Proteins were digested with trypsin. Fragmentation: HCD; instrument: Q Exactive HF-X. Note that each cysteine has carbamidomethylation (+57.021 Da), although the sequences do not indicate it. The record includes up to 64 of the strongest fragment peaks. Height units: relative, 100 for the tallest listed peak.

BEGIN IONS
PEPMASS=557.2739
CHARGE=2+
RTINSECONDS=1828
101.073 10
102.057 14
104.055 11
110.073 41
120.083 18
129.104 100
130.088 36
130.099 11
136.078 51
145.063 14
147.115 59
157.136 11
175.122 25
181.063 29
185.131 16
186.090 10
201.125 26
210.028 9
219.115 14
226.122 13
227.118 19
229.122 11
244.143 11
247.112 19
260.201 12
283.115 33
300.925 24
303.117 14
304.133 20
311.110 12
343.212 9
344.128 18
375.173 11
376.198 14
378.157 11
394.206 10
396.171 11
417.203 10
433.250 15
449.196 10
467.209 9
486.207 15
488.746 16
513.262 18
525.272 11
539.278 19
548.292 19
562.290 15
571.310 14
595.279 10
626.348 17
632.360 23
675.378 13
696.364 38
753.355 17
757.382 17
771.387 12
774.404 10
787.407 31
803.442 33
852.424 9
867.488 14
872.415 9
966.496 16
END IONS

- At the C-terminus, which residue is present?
  Lysine, K.

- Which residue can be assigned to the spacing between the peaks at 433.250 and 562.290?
  The gap is 129.040, which matches glutamate (E), residue mass 129.043.

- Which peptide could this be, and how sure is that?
  1) M(+15.99)YGAIEAGGTK 99%

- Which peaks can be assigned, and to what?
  [(147.115, "y1"), (433.250, "y5"), (562.290, "y6"), (675.378, "y7"), (803.442, "y9"), (966.496, "y10"), (311.110, "b2"), (129.104, "y1-18"), (130.088, "y1-17"), (247.112, "b2-64"), (304.133, "b3-64"), (375.173, "b4-64"), (283.115, "a2"), (525.272, "parent-64^2+"), (186.090, "internal AGG"), (102.057, "immonium E"), (104.055, "immonium M"), (136.078, "immonium Y")]

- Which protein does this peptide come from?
  Fructokinase (RAK27_00030, A0AAW9K0W6, Carnobacterium maltaromaticum), residues 2 to 12.